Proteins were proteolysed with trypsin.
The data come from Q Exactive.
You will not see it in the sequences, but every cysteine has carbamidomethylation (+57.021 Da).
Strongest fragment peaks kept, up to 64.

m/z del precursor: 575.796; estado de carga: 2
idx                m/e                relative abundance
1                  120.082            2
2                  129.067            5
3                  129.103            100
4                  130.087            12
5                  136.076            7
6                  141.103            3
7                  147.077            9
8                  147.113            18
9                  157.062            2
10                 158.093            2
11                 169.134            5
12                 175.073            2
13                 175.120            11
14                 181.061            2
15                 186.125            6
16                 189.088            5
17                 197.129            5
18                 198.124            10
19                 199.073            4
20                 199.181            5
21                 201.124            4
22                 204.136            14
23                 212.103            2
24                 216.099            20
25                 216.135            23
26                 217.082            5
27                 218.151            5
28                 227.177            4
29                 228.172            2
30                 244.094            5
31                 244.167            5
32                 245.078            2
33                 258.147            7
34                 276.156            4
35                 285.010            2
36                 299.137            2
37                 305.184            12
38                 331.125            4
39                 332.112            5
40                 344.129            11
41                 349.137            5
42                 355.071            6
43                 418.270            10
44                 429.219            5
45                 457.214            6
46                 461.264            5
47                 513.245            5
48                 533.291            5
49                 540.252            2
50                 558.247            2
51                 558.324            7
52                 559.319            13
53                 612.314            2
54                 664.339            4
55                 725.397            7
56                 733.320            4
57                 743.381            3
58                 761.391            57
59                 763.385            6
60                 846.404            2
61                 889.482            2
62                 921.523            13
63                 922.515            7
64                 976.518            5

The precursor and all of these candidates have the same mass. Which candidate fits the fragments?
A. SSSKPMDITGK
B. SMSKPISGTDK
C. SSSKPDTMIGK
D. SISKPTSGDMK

Final answer: A, SSSKPMDITGK.

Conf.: 99%
Fragment ions: 129.103 [y1-H2O]; 130.087 [y1-NH3]; 147.077 [a2]; 147.113 [y1]; 157.062 [b2-H2O]; 175.073 [b2]; 186.125 [y2-H2O]; 204.136 [y2]; 244.094 [b3-H2O]; 258.147 [y5-H2O²⁺]; 305.184 [y3]; 344.129 [int PMD]; 418.270 [y4]; 457.214 [int PMDI]; 533.291 [y5]; 664.339 [y6]; 733.320 [b7]; 743.381 [y7-H2O]; 761.391 [y7]; 846.404 [b8]; 889.482 [y8]; 976.518 [y9]